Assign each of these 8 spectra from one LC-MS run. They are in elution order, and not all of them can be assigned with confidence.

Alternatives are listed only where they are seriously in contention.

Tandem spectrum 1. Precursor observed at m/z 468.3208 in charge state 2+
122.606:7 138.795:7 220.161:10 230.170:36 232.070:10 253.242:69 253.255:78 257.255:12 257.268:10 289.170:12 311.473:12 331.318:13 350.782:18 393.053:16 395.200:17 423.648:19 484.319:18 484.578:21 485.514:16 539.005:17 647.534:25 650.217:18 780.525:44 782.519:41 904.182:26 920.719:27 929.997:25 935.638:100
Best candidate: unidentified

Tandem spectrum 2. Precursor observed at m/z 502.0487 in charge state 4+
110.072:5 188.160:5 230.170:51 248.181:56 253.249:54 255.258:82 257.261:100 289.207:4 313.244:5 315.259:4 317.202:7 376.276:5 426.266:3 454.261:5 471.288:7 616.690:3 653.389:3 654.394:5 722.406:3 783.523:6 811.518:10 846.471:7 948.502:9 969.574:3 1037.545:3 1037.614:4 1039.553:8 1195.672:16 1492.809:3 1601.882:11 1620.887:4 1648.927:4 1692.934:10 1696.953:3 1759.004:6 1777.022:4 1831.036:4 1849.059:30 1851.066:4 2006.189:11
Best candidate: no confident match

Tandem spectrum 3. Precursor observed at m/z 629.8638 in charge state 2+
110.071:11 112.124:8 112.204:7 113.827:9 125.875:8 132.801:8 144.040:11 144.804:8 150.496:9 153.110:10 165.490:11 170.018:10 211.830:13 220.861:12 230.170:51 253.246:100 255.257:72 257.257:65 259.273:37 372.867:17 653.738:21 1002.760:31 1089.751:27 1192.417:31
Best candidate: no confident match

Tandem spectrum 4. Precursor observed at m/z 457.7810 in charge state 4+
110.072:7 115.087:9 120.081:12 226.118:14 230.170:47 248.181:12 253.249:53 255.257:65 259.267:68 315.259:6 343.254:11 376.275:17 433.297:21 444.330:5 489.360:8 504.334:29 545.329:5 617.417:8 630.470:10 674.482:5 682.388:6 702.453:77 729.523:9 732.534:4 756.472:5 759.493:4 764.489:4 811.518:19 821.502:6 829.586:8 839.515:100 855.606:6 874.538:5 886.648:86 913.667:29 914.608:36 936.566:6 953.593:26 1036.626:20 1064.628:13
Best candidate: no reliable match

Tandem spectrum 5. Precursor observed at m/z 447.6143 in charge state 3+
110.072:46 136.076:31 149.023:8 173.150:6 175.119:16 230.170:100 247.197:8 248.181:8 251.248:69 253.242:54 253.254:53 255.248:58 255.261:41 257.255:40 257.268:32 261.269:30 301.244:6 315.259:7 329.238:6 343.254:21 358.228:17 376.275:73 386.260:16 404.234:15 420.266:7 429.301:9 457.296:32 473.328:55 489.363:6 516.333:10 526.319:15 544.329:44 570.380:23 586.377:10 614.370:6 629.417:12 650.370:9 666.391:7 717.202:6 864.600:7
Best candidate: (+229.16)-VGASINPPK(+229.16)
Posterior probability: 0.98
Alternatives: none in contention
Mods: a TMT 6/10/11-plex tag on the N-terminus and a TMT 6/10/11-plex tag on K9 | Elemental formula: C55[13C]8H107N13[15N]2O16 | Explained intensity: 38% | Bonds covered: 7 of 8
Fragment ions: 230.170 [tag ion]; 301.244 [a1]; 329.238 [b1]; 376.275 [y1]; 386.260 [b2]; 429.301 [a3]; 457.296 [b3]; 473.328 [y2]; 516.333 [a4]; 526.319 [b4-H2O]; 544.329 [b4]; 570.380 [y3]

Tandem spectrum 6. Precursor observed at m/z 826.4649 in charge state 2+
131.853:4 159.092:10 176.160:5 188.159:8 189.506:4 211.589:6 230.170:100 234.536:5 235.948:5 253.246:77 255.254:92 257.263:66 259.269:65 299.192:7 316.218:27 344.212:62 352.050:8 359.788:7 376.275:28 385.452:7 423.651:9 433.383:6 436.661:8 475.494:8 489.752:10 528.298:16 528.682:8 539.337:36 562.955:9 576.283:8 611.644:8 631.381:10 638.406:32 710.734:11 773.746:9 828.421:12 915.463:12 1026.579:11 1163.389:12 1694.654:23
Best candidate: (+229.16)-NPSWNSVVYK(+229.16)
Posterior probability: 0.98
Alternatives: none in contention
Mods: a TMT 6/10/11-plex tag on the N-terminus and a TMT 6/10/11-plex tag on K10 | Elemental formula: C71[13C]8H120N16[15N]2O20 | Explained intensity: 38% | Bonds covered: 6 of 9
Fragment ions: 159.092 [imm W]; 230.170 [tag ion]; 316.218 [a1]; 344.212 [b1]; 376.275 [y1]; 528.298 [b3]; 539.337 [y2]; 638.406 [y3]; 828.421 [b5]

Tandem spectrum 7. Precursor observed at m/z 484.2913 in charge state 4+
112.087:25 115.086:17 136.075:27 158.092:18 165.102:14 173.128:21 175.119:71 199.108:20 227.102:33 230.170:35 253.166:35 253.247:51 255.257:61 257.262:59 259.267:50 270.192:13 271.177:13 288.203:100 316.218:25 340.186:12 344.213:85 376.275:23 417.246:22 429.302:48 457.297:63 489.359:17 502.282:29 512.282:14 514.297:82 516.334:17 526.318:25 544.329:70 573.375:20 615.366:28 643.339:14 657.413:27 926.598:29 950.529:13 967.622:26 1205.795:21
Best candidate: none found

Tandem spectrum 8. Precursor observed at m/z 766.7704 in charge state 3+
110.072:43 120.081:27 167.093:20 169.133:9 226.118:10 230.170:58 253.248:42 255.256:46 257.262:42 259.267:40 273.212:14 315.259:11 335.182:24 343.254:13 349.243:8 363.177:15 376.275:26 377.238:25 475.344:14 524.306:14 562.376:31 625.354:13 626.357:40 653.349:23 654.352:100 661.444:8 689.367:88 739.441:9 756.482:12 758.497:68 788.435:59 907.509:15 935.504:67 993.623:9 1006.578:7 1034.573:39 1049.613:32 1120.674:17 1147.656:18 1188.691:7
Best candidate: unassigned

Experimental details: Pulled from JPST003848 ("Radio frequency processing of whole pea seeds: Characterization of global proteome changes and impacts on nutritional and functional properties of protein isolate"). The sample under study is from Lathyrus oleraceus subsp. oleraceus. Sample conditions: material: seed protein isolate. The digesting enzyme was trypsin. Instrument for these spectra: Q Exactive.